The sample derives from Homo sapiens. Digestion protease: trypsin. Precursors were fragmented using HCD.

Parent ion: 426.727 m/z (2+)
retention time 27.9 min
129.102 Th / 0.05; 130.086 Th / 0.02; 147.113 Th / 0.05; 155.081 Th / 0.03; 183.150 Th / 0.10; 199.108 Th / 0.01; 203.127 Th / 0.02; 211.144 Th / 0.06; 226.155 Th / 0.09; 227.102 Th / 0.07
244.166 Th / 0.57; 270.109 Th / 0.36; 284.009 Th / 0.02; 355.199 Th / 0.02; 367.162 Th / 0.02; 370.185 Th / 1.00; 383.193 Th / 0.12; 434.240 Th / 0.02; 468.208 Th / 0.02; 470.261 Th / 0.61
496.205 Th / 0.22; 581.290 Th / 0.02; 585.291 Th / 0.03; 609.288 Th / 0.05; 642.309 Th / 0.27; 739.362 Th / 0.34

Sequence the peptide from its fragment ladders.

The neutral mass is 851.439 Da for the 2+ precursor at m/z 426.727.

The y ions, taken from the C-terminus, build up from water plus a proton (19.018):
y1 147.113: +128.095 = K
y2 244.166: +97.053 = P
y4 470.261: +226.095 = possibly E + P
y5 585.291: +115.030 = D
y6 642.309: +57.018 = G
y7 739.362: +97.053 = P
From the final y ion to the full peptide (MH+): 113.08 = L/I

b series (read from the N-terminus; start 1.007, a proton):
b2 211.144: +210.137 = possibly L/I + P
b4 383.193: +172.049 = possibly D + G
b6 609.288: +226.095 = possibly E + P
End of the b ladder to MH+ - H2O: 225.15 = possibly K + P

These singly charged ions give only part of the sequence: LPGD[226.095 Da]PK. L is written for L/I.

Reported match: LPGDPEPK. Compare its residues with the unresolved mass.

- PE: calculated 226.095, observed 226.095
Whole peptide: calculated 851.439 Da, measured 851.439.

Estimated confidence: very high
Matched peaks: 147.11 y1+, 244.17 y2+, 470.26 y4+, 585.29 y5+, 642.31 y6+, 739.36 y7+, 370.19 y7++, 211.14 b2+, 383.19 b4+, 609.29 b6+, 129.10 y1-H2O+, 130.09 y1-NH3+, 226.16 y2-H2O+, 355.20 y3-H2O+, 183.15 a2+, 581.29 a6+, 155.08 int PG, 199.11 int PE-CO, 227.10 int PE, 270.11 int PGD, 367.16 int PGDP, 496.21 int PGDPE